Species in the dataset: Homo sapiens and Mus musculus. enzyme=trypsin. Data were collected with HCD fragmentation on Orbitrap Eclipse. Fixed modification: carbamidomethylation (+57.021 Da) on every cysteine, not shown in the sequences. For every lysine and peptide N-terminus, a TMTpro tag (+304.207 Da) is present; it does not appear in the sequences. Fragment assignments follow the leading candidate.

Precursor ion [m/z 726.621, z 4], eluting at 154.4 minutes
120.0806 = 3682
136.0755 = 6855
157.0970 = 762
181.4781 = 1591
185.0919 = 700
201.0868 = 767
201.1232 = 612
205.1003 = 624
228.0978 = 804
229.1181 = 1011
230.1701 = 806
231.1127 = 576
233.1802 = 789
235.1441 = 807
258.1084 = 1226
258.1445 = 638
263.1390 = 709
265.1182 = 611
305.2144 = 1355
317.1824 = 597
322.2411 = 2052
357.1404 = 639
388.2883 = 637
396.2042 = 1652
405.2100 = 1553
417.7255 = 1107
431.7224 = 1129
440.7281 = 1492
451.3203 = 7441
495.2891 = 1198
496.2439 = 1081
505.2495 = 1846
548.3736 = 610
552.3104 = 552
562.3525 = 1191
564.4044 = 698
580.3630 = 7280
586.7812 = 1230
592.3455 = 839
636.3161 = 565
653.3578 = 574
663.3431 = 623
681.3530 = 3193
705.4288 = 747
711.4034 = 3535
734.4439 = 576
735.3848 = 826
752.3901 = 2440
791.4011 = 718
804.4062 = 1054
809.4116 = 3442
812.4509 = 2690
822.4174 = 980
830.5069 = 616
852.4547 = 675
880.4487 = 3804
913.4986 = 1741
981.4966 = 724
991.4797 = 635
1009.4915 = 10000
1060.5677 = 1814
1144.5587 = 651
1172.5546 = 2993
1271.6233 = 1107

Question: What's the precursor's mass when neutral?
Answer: That works out to 2902.455 Da: (m/z − 1.00728) × 4.

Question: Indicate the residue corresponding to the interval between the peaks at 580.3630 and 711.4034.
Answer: A gap of 131.0404 fits methionine (M), residue mass 131.0405.

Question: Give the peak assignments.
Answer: 451.3203 [y(1)] | 580.3630 [y(2)] | 711.4034 [y(3)] | 812.4509 [y(4)] | 913.4986 [y(5)] | 1060.5677 [y(6)] | 495.2891 [b(1)] | 552.3104 [b(2)] | 681.3530 [b(3)] | 752.3901 [b(4)] | 809.4116 [b(5)] | 880.4487 [b(6)] | 1009.4915 [b(7)] | 1172.5546 [b(8)] | 1271.6233 [b(9)] | 562.3525 [y(2)-H2O] | 663.3431 [b(3)-H2O] | 791.4011 [b(5)-H2O] | 991.4797 [b(7)-H2O] | 653.3578 [a(3)] | 852.4547 [a(6)] | 981.4966 [a(7)] | 1144.5587 [a(8)] | 157.0970 [int GV] | 201.0868 [int EA] | 201.1232 [int VE-CO] | 229.1181 [int VE] | 235.1441 [int YV-CO] | 258.1084 [int GEA] | 258.1445 [int TGV] | 263.1390 [int YV] | 120.0806 [immonium F] | 136.0755 [immonium Y] | 305.2144 [tag ion]

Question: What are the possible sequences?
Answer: W[Trp->Kynurenin]GEAGAEYVVESTGVFTTMEK
Estimated confidence: strong

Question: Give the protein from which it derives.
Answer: Glyceraldehyde-3-phosphate dehydrogenase (Gapdh, P16858, Mus musculus), residues 85 to 105 (not unique: other genes encoding it, 2).

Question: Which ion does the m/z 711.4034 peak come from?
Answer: The ion y(3) gives the peak at m/z 711.4034; it corresponds to the last 3 residues (MEK), charge 1+.

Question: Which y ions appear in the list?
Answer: y1, y2, y3, y4, y5 and y6.